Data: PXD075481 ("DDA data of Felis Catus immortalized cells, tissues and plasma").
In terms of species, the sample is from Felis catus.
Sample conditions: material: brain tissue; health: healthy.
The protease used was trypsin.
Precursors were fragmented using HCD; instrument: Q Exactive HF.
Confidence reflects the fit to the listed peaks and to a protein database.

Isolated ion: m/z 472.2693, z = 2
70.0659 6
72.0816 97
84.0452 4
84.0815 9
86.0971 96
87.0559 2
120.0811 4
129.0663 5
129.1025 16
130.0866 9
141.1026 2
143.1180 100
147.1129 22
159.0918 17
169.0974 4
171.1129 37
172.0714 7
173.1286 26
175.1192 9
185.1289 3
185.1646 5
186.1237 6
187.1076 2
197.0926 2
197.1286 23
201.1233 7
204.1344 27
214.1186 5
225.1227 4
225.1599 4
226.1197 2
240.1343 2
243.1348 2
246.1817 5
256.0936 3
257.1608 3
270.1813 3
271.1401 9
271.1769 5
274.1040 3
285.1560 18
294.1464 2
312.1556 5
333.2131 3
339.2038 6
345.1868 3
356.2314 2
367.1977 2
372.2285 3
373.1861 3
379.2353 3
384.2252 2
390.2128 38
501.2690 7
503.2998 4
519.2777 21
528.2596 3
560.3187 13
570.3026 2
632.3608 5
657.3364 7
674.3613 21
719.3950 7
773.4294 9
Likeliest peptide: GLVNGLWGK
Match probability: 0.99
Calculated mass: 942.5287 Da
Precursor error: -4.9 ppm
Share of listed intensity explained: 74%
Bond coverage: 7 of 8
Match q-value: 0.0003
From protein: Hemoglobin subunit beta-A/B (HBB, P07412)
Residues: 9-17
Organism: Felis catus
Ion assignments:
- imm. V, 72.0816
- imm. K-NH3, 84.0815
- imm. L/I, 86.0971
- imm. N, 87.0559
- y1-H2O, 129.1025
- y1-NH3, 130.0866
- a2, 143.1180
- y1, 147.1129
- imm. W, 159.0918
- b2, 171.1129
- internal-NG, 172.0714
- y2-H2O, 186.1237
- y2-NH3, 187.1076
- y2, 204.1344
- internal-VN, 214.1186
- b3, 270.1813
- internal-VNG, 271.1401
- internal-NGL, 285.1560
- a4, 356.2314
- b4-NH3, 367.1977
- y3-NH3, 373.1861
- b4, 384.2252
- y3, 390.2128
- y4, 503.2998
- y5, 560.3187
- y6-NH3, 657.3364
- y6, 674.3613
- y7, 773.4294